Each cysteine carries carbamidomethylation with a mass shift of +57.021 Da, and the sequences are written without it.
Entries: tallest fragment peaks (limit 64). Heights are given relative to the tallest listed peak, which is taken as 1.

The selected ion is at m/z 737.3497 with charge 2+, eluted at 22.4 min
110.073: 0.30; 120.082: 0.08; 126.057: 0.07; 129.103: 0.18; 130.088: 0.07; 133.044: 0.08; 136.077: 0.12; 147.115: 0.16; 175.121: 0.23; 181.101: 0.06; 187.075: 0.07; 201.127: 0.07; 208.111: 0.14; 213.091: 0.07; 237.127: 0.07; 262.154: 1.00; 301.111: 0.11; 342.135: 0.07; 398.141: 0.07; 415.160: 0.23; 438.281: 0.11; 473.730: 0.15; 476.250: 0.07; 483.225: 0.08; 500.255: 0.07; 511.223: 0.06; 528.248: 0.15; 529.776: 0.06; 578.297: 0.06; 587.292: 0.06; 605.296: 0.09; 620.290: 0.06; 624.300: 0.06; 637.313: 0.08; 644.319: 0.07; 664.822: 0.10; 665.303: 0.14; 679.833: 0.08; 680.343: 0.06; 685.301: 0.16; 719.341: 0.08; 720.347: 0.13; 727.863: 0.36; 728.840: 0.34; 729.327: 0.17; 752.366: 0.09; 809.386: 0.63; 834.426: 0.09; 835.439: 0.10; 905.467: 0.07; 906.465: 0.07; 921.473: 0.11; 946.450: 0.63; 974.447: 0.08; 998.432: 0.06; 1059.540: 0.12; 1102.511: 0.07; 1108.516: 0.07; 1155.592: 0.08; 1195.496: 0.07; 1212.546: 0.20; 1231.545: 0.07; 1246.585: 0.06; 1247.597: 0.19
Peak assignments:
immonium H 110.073
immonium F 120.082
y1 175.121
b2 187.075
y2 262.154
b3 301.111
b4-NH3 398.141
b4 415.160
y8^2 473.730
y4 476.250
a5 500.255
b5-NH3 511.223
b5 528.248
y10-H2O^2 578.297
y10^2 587.292
y5 605.296
a6 637.313
y11^2 644.319
b6 665.303
y12^2 679.833
precursor-NH3^2 728.840
y6 752.366
y7 809.386
y8 946.450
b9 998.432
y9 1059.540
b11-NH3 1195.496
b11 1212.546
Top candidate: DANNLHGFEVDSR
Match confidence: very high, 99%
Formula: C61H92N20O23 | Calculated mass: 1472.6644 Da | Intensity explained: 59% | Bonds covered: 11 of 12 | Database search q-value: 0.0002 | Protein match: DNA-directed RNA polymerases I, II, and III subunit RPABC3 (POLR2H, P52434) | Protein positions: 128-140 | Species: Homo sapiens | Cleavage: one end was not made by the enzyme

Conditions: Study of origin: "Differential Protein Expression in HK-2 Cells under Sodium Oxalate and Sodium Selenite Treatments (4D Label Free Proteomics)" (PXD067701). Sample source (organism): Homo sapiens. The sample: strain: HK-2; material: cells. enzyme=trypsin. The mass spectrometer used was Q Exactive, with HCD as the fragmentation method.